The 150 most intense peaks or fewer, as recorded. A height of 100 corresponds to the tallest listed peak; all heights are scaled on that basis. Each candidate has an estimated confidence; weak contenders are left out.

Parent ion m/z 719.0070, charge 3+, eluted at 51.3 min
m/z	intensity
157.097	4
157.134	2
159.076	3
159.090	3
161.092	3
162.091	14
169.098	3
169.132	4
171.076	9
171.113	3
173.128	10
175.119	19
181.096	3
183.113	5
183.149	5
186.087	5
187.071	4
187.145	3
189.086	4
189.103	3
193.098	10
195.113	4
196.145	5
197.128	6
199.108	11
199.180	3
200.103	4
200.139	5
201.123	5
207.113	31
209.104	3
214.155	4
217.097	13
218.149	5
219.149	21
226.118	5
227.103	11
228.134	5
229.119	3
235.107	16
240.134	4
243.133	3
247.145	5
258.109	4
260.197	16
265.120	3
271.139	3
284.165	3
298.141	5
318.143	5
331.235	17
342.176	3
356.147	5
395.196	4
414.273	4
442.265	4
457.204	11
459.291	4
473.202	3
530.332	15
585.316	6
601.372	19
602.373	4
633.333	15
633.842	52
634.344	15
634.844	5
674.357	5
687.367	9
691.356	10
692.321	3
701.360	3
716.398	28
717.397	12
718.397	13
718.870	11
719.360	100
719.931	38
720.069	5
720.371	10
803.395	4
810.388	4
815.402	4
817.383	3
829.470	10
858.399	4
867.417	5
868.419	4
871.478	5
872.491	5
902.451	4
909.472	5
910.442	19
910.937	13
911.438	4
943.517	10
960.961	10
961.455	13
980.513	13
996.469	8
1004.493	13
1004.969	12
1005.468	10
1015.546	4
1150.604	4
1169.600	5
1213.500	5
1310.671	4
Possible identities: {"FSTSNSDRDMANLDAAQALK": "99%"}
PTMs: none
Elemental formula: C88H143N27O34S
Theoretical neutral mass: 2154.0011 Da
Intensity explained: 32%
Cleavages seen: 12 of 19
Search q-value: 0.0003
Protein: CCHC-type domain-containing protein (DPMN_097485, A0A9D4R4S6)
Identified fragments: 207.113 = a2, 217.097 = b2-H2O, 235.107 = b2, 258.109 = int DAA, 260.197 = y2, 271.139 = int AAQ, 318.143 = b3-H2O, 331.235 = y3, 342.176 = int AAQA, 442.265 = y4-NH3, 459.291 = y4, 530.332 = y5, 601.372 = y6, 602.373 = y6 M+1, 716.398 = y7, 717.397 = y7 M+1, 829.470 = y8, 858.399 = y16-NH3^2, 910.442 = y17^2, 910.937 = y17^2 M+1, 911.438 = y17^2 M+2, 943.517 = y9, 960.961 = y18^2, 961.455 = y18^2 M+1, 1004.493 = y19^2, 1004.969 = b19^2, 1005.468 = b19^2 M+1

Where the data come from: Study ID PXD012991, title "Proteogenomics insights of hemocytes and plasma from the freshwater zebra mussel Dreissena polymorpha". The sample was obtained from Dreissena polymorpha. Cleaved with trypsin. Recorded on Q Exactive.